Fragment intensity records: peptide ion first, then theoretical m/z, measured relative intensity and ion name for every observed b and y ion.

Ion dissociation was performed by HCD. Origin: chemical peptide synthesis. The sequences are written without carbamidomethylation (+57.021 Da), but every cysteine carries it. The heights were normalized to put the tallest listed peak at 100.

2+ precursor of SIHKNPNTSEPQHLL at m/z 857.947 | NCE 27
338.182(79) b_3, 382.245(30) y_3, 466.277(56) b_4, 580.320(89) b_5
607.356(70) y_5, 735.858(67) b_13++, 757.889(73) y_13++, 792.400(100) b_14++
1108.538(48) b_10, 1135.574(92) y_10, 1249.617(62) y_11, 1333.650(22) b_12
1377.712(25) y_12

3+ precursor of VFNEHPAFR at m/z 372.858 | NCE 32
175.119(12) y_1, 245.642(5) y_4++, 247.144(1) b_2, 314.172(10) y_5++
322.187(4) y_2, 361.187(1) b_3, 378.693(1) y_6++, 393.224(8) y_3
435.714(4) y_7++, 490.277(100) y_4, 509.249(3) y_8++, 627.336(16) y_5
756.379(6) y_6, 870.422(3) y_7

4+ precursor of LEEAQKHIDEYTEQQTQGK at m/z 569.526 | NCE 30
147.113(30) y_1, 204.134(46) y_2, 243.134(50) b_2, 332.193(28) y_3
345.182(11) y_6++, 372.177(12) b_3, 433.241(88) y_4, 443.214(12) b_4
532.772(12) b_9++, 541.759(38) y_9++, 561.299(100) y_5, 597.293(53) b_10++
678.825(70) b_11++, 689.358(48) y_6, 720.336(96) y_12++, 721.338(40) y_18+++
729.349(59) b_12++, 793.870(42) b_13++, 818.400(16) y_7

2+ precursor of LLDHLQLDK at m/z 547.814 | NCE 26
147.113(28) y_1, 227.175(30) b_2, 262.140(23) y_2, 342.202(14) b_3
360.706(1) b_6++, 375.224(15) y_3, 377.216(20) y_6++, 434.730(71) y_7++
474.761(3) b_8++, 479.261(15) b_4, 491.272(62) y_8++, 503.282(19) y_4
592.345(17) b_5, 616.366(27) y_5, 720.404(24) b_6, 753.425(32) y_6
833.488(16) b_7, 868.452(100) y_7, 948.515(35) b_8, 981.536(13) y_8

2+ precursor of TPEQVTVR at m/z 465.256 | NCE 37
175.119(37) y_1, 199.108(50) b_2, 237.655(1) y_4++, 274.187(9) y_2
301.685(1) y_5++, 328.150(5) b_3, 366.206(1) y_6++, 375.235(35) y_3
414.732(29) y_7++, 456.209(1) b_4, 474.303(44) y_4, 555.277(1) b_5
602.362(88) y_5, 731.405(100) y_6, 755.393(2) b_7, 828.457(18) y_7

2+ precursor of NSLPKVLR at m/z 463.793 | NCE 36
175.119(12) y_1, 202.082(25) b_2, 258.187(2) y_4++, 288.203(4) y_2
306.713(20) y_5++, 315.166(7) b_3, 363.255(2) y_6++, 387.271(10) y_3
406.771(1) y_7++, 515.366(12) y_4, 612.419(100) y_5, 725.503(9) y_6
812.535(4) y_7

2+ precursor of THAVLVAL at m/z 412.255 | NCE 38
132.102(75) y_1, 203.139(27) y_2, 239.114(63) b_2, 310.151(100) b_3
409.219(78) b_4, 522.303(43) b_5, 621.372(6) b_6

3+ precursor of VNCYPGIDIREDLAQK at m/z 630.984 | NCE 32
147.113(9) y_1, 214.119(17) b_2, 230.150(1) y_4++, 275.171(5) y_2
346.208(4) y_3, 374.149(13) b_3, 459.293(8) y_4, 486.777(13) y_8++
537.213(1) b_4, 544.291(2) y_9++, 574.320(1) y_5, 600.833(1) y_10++
629.344(7) y_11++, 677.870(100) y_12++, 703.362(1) y_6, 759.402(20) y_13++
839.417(12) y_14++, 859.463(1) y_7, 896.438(12) y_15++, 972.547(9) y_8
1087.574(4) y_9, 1200.658(1) y_10, 1257.680(3) y_11, 1354.733(11) y_12

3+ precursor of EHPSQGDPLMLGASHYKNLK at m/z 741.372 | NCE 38
147.113(17) y_1, 260.197(10) y_2, 267.109(100) b_2, 364.162(3) b_3
374.240(19) y_3, 376.154(9) b_7++, 424.680(9) b_8++, 445.248(2) y_7++
502.335(16) y_4, 509.277(3) y_9++, 565.819(4) y_10++, 579.252(3) b_5
636.274(3) b_6, 665.398(24) y_5, 736.408(4) y_13++, 751.301(33) b_7
802.457(12) y_6, 848.353(7) b_8, 889.489(16) y_7, 960.526(4) y_8
961.437(19) b_9, 1017.548(36) y_9, 1092.478(4) b_10, 1130.632(23) y_10
1261.672(13) y_11, 1471.809(11) y_13

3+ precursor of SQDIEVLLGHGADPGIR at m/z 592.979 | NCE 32
175.119(4) y_1, 216.098(24) b_2, 331.125(21) b_3, 411.714(7) y_8++
440.225(6) y_9++, 442.277(100) y_4, 444.209(1) b_4, 496.767(6) y_10++
553.309(8) y_11++, 557.304(2) y_5, 602.844(9) y_12++, 628.341(3) y_6
667.365(12) y_13++, 668.331(6) b_13++, 685.363(15) y_7, 723.907(6) y_14++
781.420(14) y_15++, 822.422(8) y_8, 879.443(22) y_9, 992.527(9) y_10
1105.611(5) y_11